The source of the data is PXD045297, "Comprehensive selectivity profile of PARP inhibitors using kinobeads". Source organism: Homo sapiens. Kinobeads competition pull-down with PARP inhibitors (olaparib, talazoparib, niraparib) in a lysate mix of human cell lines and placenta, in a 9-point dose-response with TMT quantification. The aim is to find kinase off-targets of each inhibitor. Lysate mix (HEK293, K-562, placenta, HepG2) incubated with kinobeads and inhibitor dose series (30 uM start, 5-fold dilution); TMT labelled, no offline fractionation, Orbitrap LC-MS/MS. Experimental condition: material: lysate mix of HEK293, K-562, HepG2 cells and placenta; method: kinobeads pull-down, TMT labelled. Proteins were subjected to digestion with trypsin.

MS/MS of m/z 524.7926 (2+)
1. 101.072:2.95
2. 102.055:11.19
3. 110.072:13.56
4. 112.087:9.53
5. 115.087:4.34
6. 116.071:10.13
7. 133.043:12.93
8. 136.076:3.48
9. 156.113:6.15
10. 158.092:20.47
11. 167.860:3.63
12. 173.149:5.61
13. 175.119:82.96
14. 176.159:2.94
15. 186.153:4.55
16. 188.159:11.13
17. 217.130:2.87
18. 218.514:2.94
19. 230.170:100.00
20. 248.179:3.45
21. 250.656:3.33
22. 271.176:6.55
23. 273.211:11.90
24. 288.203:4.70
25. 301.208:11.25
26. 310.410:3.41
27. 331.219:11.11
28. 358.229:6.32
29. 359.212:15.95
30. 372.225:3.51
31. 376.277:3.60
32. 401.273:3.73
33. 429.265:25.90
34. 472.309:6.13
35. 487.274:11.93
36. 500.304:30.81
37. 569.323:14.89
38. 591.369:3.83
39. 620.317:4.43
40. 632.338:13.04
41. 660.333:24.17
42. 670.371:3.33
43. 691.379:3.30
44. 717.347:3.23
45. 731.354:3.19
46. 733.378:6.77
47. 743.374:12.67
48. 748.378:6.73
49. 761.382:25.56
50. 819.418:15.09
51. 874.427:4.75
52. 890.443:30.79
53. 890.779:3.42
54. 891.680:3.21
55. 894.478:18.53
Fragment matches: {"175.119": "y1", "288.203": "y2", "620.317": "y5", "748.378": "y7", "301.208": "b1", "358.229": "b2", "429.265": "b3", "500.304": "b4", "660.333": "b5", "761.382": "b6", "158.092": "y1-NH3", "271.176": "y2-NH3", "372.225": "y3-NH3", "731.354": "y7-NH3", "743.374": "b6-H2O", "273.211": "a1", "401.273": "a3", "472.309": "a4", "632.338": "a5", "112.087": "R-NH3 immonium", "133.043": "C(cam) immonium", "230.170": "cleaved tag"}
Peptide matches: {"(tmt)-AGAAC(cam)TLR": "99%"}
PTMs: a TMT 6/10/11-plex tag on the N-terminus and carbamidomethylation on C5
Molecular formula: C40[13C]4H78N13[15N]O13S
Monoisotopic mass: 1047.5698 Da
Intensity explained: 63%
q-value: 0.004
Protein's organism: Homo sapiens
Neutral mass: 1047.571 Da
Residues the ladder does not order: none